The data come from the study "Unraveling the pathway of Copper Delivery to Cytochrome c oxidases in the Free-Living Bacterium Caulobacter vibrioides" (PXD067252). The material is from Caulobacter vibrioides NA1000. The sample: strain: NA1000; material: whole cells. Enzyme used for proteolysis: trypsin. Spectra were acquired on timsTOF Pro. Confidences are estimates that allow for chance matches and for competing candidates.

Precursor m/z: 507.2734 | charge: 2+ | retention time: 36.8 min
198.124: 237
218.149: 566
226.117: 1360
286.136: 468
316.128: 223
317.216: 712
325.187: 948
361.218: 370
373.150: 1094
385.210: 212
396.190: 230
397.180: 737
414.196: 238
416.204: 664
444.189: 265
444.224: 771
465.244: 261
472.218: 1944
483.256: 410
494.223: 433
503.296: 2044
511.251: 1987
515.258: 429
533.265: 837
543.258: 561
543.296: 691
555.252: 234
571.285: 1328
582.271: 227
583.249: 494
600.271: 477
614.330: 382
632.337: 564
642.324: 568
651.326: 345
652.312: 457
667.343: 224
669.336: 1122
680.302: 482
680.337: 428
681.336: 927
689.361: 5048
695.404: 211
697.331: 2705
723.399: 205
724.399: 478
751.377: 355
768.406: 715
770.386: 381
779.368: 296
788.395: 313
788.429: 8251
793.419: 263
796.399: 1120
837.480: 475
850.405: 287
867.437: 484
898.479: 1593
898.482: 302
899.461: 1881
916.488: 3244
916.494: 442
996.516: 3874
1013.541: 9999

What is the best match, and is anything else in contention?
1. PQVGEWVAK (prob. 99%)

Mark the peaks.
y2 = 218.15 | y3 = 317.22 | y4 = 503.30 | y5 = 632.34 | y6 = 689.36 | y7 = 788.43 | y8 = 916.49 | b2 = 226.12 | b3 = 325.19 | b5 = 511.25 | b6 = 697.33 | b7 = 796.40 | b8 = 867.44 | y5-H2O = 614.33 | y8-H2O = 898.48 | y8-NH3 = 899.46 | b5-NH3 = 494.22 | b6-NH3 = 680.30 | b7-NH3 = 779.37 | b8-NH3 = 850.41 | a2 = 198.12 | a5 = 483.26 | a6 = 669.34 | a7 = 768.41 | p = 1013.54 | internal-EW = 316.13 | internal-GEW = 373.15 | internal-QVGE = 414.20 | internal-VGEW = 472.22

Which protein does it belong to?
Ubiquinone/menaquinone biosynthesis C-methyltransferase UbiE (ubiE, B8GVY5), residues 193 to 201.

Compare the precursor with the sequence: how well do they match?
Referenced to the computed m/z of 507.2744, the error is -1.9 ppm.

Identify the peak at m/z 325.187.
What appears at m/z 325.187 is b3, namely the first 3 residues (PQV), charge 1+.